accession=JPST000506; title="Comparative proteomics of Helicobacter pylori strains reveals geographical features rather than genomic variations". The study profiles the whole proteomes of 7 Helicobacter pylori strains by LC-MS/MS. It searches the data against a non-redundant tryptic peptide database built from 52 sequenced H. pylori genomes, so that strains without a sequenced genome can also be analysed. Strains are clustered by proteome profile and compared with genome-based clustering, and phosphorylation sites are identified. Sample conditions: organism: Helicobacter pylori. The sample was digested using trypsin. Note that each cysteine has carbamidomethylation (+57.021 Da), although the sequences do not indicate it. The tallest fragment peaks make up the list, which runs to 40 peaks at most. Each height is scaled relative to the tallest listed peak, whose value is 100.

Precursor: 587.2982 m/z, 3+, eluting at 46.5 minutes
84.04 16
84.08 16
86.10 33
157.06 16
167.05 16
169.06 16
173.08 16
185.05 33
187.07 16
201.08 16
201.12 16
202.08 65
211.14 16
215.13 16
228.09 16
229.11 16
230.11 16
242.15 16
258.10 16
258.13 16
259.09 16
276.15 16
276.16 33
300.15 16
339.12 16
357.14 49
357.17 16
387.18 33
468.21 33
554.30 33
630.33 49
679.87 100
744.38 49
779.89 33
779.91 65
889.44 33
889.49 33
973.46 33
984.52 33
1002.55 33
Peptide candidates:
#1 SNAEVADALKNELEEK (prob. 90%)
Mods: none
Molecular formula: C73H122N20O30
Calculated mass: 1758.8636 Da
Precursor error: +5.2 ppm
Cleavages seen: 5 of 15
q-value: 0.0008
Measured neutral mass: 1758.873 Da
Order not fixed by the main ion series: S1-N2, A6-A8, L9-K16
Annotated peaks:
y8: 1002.55
y11^2: 630.33
y12^2: 679.87
y13^2: 744.38
y14^2: 779.91
b2: 202.08
b2-NH3: 185.05
int(EE): 259.09
imm L/I: 86.10